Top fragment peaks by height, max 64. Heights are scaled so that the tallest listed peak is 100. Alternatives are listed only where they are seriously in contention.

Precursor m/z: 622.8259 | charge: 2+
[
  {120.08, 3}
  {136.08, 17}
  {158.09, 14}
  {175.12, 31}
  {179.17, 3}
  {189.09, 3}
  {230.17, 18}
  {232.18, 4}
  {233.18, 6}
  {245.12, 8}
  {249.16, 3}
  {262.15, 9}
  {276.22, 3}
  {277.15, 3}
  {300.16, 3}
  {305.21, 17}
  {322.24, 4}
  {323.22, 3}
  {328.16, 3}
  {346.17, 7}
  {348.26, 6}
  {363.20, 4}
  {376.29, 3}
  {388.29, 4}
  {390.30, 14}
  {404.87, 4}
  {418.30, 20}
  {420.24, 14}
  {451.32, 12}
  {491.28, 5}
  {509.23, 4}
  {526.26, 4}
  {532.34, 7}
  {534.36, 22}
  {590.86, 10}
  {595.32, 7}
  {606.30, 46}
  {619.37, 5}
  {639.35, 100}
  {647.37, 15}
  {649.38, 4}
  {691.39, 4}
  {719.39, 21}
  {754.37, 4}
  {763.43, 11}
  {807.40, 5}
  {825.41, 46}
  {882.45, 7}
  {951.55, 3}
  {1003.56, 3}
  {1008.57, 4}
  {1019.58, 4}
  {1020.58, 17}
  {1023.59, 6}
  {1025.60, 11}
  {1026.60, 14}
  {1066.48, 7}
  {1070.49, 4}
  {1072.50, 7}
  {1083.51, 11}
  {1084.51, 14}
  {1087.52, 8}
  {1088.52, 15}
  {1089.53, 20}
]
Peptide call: [+304.2071]-DADLYTSR
Estimated confidence: 0.99
Modifications: a TMTpro tag on the N-terminus; Chemical formula: C47[13C]7H86N12[15N]2O19; Error: +0.3 ppm; Explained intensity: 53%; Cleavages seen: 7 of 7; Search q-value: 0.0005; Protein match: Neurotrophic factor BDNF precursor form (Bdnf, P23363); Residues the ladder does not order: none
Labelled peaks:
mz,ion
639.35,y5
606.30,b3
825.41,y7
175.12,y1
719.39,b4
136.08,Y immonium
305.21,whole tag
420.24,b1
158.09,y1-NH3
262.15,y2
245.12,y2-NH3
346.17,y3-NH3
882.45,b5
491.28,b2
807.40,y7-H2O
363.20,y3
526.26,y4
754.37,y6
691.39,a4
509.23,y4-NH3
277.15,internal LY
300.16,internal ADL
249.16,internal LY-CO
189.09,internal TS

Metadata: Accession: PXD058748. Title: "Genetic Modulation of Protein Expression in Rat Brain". Sample species: Rattus norvegicus. Conditions of this sample: material: whole brain. Proteins were cut into peptides with trypsin. Instrument: Orbitrap Fusion (fragmentation by HCD).